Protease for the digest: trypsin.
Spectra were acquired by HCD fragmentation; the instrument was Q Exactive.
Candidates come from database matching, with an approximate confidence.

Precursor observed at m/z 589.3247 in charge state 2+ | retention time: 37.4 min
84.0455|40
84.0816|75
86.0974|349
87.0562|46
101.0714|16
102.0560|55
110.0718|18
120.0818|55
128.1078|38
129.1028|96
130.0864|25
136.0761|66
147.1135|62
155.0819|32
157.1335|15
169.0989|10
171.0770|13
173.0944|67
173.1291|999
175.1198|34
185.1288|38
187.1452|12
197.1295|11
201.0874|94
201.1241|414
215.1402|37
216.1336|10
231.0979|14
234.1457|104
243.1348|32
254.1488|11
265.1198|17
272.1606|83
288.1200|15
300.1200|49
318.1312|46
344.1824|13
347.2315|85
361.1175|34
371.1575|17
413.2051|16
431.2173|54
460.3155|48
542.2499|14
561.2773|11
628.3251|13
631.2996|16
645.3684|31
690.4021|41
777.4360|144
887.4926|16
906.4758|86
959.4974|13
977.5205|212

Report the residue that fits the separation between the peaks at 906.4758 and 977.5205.
They sit 71.0447 apart, and that matches alanine (A) (residue mass 71.0371).

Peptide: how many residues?
Residues: 11.

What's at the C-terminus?
K (lysine).

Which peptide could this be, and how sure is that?
SLAESTELLSK
Reliability: confident, 99%

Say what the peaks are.
173.13 -> a2, 201.12 -> b2, 86.10 -> Imm-L/I, 977.52 -> y9, 777.44 -> y7, 234.15 -> y2, 129.10 -> y1-H2O, 201.09 -> internal AE, 906.48 -> y8, 347.23 -> y3, 272.16 -> b3, 84.08 -> Imm-K-NH3, 173.09 -> internal AE-CO, 147.11 -> y1, 102.06 -> Imm-E, 431.22 -> internal STEL, 300.12 -> internal EST-H2O, 460.32 -> y4, 318.13 -> internal EST, 690.40 -> y6, 84.05 -> Imm-E-H2O, 185.13 -> internal LA, 215.14 -> internal EL-CO, 243.13 -> internal EL, 130.09 -> y1-NH3, 157.13 -> internal LA-CO, 288.12 -> internal AES, 231.10 -> internal TE, 959.50 -> y9-H2O, 344.18 -> internal TEL, 254.15 -> b3-H2O, 216.13 -> y2-H2O

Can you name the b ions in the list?
b2 and b3.

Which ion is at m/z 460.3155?
That's y4 at m/z 460.3155, in other words the last 4 residues (LLSK), charge 1+.